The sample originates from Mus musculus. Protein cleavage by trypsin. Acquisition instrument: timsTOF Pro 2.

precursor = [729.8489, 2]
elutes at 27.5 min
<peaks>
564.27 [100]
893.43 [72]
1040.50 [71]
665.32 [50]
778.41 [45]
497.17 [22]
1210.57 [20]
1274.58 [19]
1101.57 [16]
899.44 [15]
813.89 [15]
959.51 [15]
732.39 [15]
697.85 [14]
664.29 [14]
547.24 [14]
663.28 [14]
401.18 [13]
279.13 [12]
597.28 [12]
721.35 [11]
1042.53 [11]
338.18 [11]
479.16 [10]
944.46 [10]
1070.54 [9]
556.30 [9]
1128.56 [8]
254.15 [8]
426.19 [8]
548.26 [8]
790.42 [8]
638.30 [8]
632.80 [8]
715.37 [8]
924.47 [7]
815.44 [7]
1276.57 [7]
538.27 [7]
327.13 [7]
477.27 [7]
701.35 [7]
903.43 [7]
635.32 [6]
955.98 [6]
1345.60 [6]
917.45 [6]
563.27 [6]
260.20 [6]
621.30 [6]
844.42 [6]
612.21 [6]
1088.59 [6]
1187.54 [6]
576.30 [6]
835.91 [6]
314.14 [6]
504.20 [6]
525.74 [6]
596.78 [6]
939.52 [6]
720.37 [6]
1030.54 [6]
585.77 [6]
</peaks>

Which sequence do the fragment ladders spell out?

The precursor appears at m/z 729.8489 with charge 2+; its neutral mass is 1457.683 Da.

Here is the y series, read from the C-terminus and starting from water plus a proton (19.018):
y2 338.18: +319.16 = maybe R + Y; order not shown
y4 564.27: +226.09 = maybe E + P; order not shown
y5 665.32: +101.05 = T
y6 778.41: +113.09 = L/I
y7 893.43: +115.02 = D
y8 1040.50: +147.07 = F
y9 1187.54: +147.04 = M(+15.99)
y10 1274.58: +87.04 = S
y11 1345.60: +71.02 = A
Delta (MH+ - last y): 113.09 = L/I

These singly charged ions give only part of the sequence: LASM(ox)FDLT<226.09><319.16>. L is written for L/I.

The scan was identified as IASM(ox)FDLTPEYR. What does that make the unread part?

Gap 226.09 -> PE (226.095)
Gap 319.16 -> YR (319.164)
Total: 1457.686 Da calculated, 1457.683 Da from the precursor.

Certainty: high, 99%
Fragment matches: [(254.15, "b3-H2O"), (338.18, "y2"), (401.18, "b4-H2O"), (547.24, "y4-NH3"), (548.26, "b5-H2O"), (564.27, "y4"), (585.77, "y9-NH3++"), (663.28, "b6-H2O"), (664.29, "y11-H2O++"), (665.32, "y5"), (697.85, "prec-CH4SO++"), (721.35, "prec-NH3++"), (778.41, "y6"), (893.43, "y7"), (1040.50, "y8"), (1187.54, "y9"), (1210.57, "y10-CH4SO"), (1274.58, "y10"), (1345.60, "y11")]